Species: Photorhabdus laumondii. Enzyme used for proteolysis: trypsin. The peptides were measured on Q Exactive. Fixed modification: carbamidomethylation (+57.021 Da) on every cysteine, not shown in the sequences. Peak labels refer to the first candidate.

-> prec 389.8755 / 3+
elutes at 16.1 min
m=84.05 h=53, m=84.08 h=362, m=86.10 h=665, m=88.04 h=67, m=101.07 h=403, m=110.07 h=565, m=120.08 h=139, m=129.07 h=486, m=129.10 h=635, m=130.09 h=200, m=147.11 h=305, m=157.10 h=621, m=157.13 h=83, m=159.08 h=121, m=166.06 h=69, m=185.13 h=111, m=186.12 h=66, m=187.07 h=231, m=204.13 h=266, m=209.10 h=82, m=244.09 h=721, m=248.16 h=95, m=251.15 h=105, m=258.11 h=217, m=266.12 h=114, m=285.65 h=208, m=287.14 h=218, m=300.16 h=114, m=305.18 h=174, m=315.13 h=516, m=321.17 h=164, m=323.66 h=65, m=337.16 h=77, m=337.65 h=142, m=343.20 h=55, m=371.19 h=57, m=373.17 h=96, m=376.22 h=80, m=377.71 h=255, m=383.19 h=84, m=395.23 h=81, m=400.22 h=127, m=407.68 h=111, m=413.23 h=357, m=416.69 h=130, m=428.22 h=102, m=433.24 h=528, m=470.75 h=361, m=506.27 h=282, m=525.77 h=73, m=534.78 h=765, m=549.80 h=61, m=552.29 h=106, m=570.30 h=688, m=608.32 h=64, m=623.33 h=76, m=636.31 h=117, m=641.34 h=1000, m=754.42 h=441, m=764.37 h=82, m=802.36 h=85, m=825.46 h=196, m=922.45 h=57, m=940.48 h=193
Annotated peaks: {"y1 +K": 147.11, "y2 +G": 204.13, "y3 +T": 305.18, "y4 +A": 376.22, "y5 +G": 433.24, "y6 +H": 570.30, "y6++": 285.65, "y7 +A": 641.34, "y7++": 321.17, "y8 +L": 754.42, "y8++": 377.71, "y9 +A": 825.46, "y9++": 413.23, "y10 +D": 940.48, "y10++": 470.75, "y11++ +A": 506.27, "y12++ +G": 534.78, "b2 +VG": 157.10, "y1-NH3": 130.09, "y2-H2O": 186.12, "y6-H2O": 552.29, "y7-H2O": 623.33, "y12-H2O++": 525.77, "a2": 129.10, "internal-GA-CO": 101.07, "internal-GA": 129.07, "internal-AL-CO": 157.13, "internal-TG": 159.08, "internal-AL": 185.13, "internal-AD": 187.07, "internal-AH": 209.10, "internal-GAD": 244.09, "internal-ADA": 258.11, "internal-AHG": 266.12, "internal-GATG": 287.14, "internal-DAL": 300.16, "internal-GADA": 315.13, "internal-AHGA": 337.16, "internal-ADAL": 371.19, "imm(K-NH3)": 84.08, "imm(L/I)": 86.10, "imm(D)": 88.04, "imm(H)": 110.07}
Peptide call: VGADALAHGATGK
Certainty: 99%
Mods: none
Monoisotopic mass: 1166.6044 Da
Error: +0.2 ppm
Share of listed intensity explained: 87%
Bond coverage: 12 of 12
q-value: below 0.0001
Source protein: Argininosuccinate synthase (argG, Q7MYD8)
Protein positions: 114-126
Protein's organism: Photorhabdus laumondii
Neutral mass: 1166.605 Da